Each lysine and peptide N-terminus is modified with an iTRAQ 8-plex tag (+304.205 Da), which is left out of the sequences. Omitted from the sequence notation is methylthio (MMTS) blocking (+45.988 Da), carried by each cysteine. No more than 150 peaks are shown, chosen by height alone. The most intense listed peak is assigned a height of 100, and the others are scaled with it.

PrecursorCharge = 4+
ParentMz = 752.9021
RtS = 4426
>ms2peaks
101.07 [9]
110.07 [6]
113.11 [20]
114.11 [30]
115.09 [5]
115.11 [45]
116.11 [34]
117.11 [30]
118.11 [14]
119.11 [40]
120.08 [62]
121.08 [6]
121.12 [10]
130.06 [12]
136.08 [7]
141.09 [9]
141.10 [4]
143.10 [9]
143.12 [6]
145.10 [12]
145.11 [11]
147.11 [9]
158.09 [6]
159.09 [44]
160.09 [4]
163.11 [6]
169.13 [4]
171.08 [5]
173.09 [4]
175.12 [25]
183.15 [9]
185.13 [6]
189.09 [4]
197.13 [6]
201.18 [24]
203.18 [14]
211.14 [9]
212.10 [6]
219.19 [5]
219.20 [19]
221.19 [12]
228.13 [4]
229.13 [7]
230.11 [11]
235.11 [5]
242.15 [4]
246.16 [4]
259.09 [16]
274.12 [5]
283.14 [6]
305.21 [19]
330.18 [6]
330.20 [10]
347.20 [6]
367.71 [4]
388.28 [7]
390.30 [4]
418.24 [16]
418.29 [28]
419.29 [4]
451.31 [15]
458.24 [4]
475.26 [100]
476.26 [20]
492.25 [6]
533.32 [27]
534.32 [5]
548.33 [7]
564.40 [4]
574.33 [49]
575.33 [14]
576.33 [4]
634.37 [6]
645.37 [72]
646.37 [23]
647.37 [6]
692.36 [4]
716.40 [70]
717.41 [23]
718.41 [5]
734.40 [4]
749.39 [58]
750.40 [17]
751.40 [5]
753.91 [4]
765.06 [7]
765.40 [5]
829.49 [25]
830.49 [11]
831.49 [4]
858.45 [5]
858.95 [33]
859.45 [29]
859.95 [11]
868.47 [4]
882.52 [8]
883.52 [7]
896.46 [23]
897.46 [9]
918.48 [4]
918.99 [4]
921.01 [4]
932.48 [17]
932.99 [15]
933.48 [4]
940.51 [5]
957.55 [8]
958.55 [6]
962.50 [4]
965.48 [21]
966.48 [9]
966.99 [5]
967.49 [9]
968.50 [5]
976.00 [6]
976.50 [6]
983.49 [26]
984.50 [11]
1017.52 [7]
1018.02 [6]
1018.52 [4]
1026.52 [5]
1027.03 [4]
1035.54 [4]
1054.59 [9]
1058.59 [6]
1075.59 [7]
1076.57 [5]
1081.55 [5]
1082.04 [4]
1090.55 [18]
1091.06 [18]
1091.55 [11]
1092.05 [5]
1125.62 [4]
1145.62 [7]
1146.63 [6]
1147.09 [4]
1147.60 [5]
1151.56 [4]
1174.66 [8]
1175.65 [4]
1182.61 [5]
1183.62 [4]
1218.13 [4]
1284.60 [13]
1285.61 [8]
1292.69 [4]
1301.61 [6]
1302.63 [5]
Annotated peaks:
175.12 → y1 +R
246.16 → y2 +A
347.20 → y3 +T
418.24 → y4 +A
475.26 → y5 +G
574.33 → y6 +V
645.37 → y7 +A
716.40 → y8 +A
829.49 → y9 +L
957.55 → y10 +Q
1058.59 → y11 +T
1145.62 → y12 +S
1292.69 → y13 +F
418.29 → b1 +L
533.32 → b2 +N[+0.9840]
634.37 → b3 +T
749.39 → b4 +D
896.46 → b5 +F
983.49 → b6 +S
1284.60 → b8 +WD
858.95 → b9²⁺ +K
932.48 → b10²⁺ +F
976.00 → b11²⁺ +S
1026.52 → b12²⁺ +T
1090.55 → b13²⁺ +Q
1147.09 → b14²⁺ +L
1182.61 → b15²⁺ +A
1218.13 → b16²⁺ +A
158.09 → y1-NH3
229.13 → y2-NH3
330.18 → y3-NH3
458.24 → y5-NH3
940.51 → y10-NH3
965.48 → b6-H2O
1151.56 → b7-H2O
966.99 → b11-H2O²⁺
967.49 → b11-NH3²⁺
1017.52 → b12-H2O²⁺
1081.55 → b13-H2O²⁺
390.30 → a1
868.47 → a5
171.08 → int(ST-H2O)
173.09 → int(AT)
185.13 → int(LA)
189.09 → int(ST)
212.10 → int(TQ-H2O)
228.13 → int(AVG)
230.11 → int(TQ)
235.11 → int(FS)
242.15 → int(QL)
274.12 → int(SW)
548.33 → int(DK)
734.40 → int(WDK)
101.07 → Q immonium
159.09 → W immonium
305.21 → tag ion
113.11 → reporter ion
114.11 → reporter ion
115.11 → reporter ion
116.11 → reporter ion
117.11 → reporter ion
118.11 → reporter ion
119.11 → reporter ion
121.12 → reporter ion
160.09 → W immonium isotope
419.29 → b1 isotope
476.26 → y5 isotope
534.32 → b2 isotope
575.33 → y6 isotope
646.37 → y7 isotope
647.37 → y7 2nd isotope
717.41 → y8 isotope
718.41 → y8 2nd isotope
750.40 → b4 isotope
751.40 → b4 2nd isotope
830.49 → y9 isotope
831.49 → y9 2nd isotope
859.45 → b9²⁺ isotope
859.95 → b9²⁺ 2nd isotope
897.46 → b5 isotope
932.99 → b10²⁺ isotope
933.48 → b10²⁺ 2nd isotope
958.55 → y10 isotope
966.48 → b6-H2O isotope
976.50 → b11²⁺ isotope
984.50 → b6 isotope
1018.02 → b12-H2O²⁺ isotope
1018.52 → b12-H2O²⁺ 2nd isotope
1027.03 → b12²⁺ isotope
1082.04 → b13-H2O²⁺ isotope
1091.06 → b13²⁺ isotope
1091.55 → b13²⁺ 2nd isotope
1092.05 → b13²⁺ 3rd isotope
1146.63 → y12 isotope
1147.60 → b14²⁺ isotope
1285.61 → b8 isotope
Peptide call: LN[+0.9840]TDFSWDKFSTQLAAVGATAR
Conf.: 99%
Elemental formula: C121[13C]14H210N34[15N]2O41
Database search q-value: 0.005
Neutral mass: 3007.579 Da
Order not shown by the fragments: W7-D8

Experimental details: The sample derives from Triticum aestivum. Digested with trypsin. The mass spectrometer used for acquisition was Q Exactive HF.